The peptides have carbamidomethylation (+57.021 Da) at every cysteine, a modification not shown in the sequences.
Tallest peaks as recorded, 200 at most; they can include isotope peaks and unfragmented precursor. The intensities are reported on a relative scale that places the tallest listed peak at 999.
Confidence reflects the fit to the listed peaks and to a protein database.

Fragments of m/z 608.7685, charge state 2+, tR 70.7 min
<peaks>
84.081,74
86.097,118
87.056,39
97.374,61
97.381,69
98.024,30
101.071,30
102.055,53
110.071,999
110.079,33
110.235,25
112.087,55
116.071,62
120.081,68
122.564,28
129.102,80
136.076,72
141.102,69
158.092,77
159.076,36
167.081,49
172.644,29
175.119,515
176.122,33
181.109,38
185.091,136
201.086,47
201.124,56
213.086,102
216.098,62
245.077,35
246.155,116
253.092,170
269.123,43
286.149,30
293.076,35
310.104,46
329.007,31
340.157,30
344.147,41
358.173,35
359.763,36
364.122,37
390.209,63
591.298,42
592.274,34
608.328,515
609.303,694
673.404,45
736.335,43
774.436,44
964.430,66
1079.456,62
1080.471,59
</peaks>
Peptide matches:
  HDEVMTEAER (confidence 0.70)
Observed mass: 1215.522 Da
Fragment ions: 102.055 (Imm-E) | 110.071 (Imm-H) | 112.087 (Imm-R-NH3) | 158.092 (y1-NH3) | 175.119 (y1) | 176.122 (y1 iso1) | 201.086 (internal-EA) | 245.077 (internal-DE) | 253.092 (b2) | 286.149 (y2-H2O) | 344.147 (internal-DEV) | 358.173 (y3-NH3) | 364.122 (b3-H2O) | 736.335 (y6) | 964.430 (y8) | 1079.456 (y9)

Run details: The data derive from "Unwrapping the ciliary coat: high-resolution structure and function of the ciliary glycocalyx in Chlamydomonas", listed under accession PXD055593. The material is from Chlamydomonas reinhardtii. Experimental condition: strain: M32; genotype: wild type; material: isolated cilia. The digesting enzyme was trypsin. Peptides were fragmented with HCD and the spectra were recorded on Q Exactive HF.